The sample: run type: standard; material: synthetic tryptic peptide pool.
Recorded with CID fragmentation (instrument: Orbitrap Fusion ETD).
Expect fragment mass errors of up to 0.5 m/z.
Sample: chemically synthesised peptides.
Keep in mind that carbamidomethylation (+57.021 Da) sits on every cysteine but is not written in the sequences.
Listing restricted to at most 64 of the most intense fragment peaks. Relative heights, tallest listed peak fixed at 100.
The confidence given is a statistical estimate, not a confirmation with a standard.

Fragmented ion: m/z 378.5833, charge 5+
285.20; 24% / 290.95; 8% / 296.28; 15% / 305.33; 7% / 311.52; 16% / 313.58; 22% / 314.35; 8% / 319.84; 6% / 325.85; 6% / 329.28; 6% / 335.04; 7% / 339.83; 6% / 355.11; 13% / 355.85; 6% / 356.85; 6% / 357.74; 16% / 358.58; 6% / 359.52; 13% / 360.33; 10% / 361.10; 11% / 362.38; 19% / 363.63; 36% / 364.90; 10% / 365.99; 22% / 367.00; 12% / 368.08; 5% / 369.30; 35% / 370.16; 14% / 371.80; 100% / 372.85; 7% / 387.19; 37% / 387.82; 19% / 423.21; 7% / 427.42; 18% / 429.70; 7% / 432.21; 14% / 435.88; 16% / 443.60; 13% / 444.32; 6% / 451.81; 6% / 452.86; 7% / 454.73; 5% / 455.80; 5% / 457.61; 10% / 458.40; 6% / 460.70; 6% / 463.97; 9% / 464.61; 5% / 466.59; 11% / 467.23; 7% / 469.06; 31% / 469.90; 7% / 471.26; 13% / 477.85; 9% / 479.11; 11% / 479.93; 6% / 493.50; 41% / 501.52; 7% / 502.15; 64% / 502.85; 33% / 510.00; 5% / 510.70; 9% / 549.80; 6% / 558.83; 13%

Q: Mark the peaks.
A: y3 +QER (432.21) | b9²⁺ (502.15)

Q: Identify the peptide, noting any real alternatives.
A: (-17.03)-QKYPHHASAIM(+15.99)GHQER
Est. probability: 95%

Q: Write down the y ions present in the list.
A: y3.

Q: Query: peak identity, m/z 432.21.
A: m/z 432.21, ion y3, the last 3 residues (QER), charge 1+.

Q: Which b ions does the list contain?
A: b9.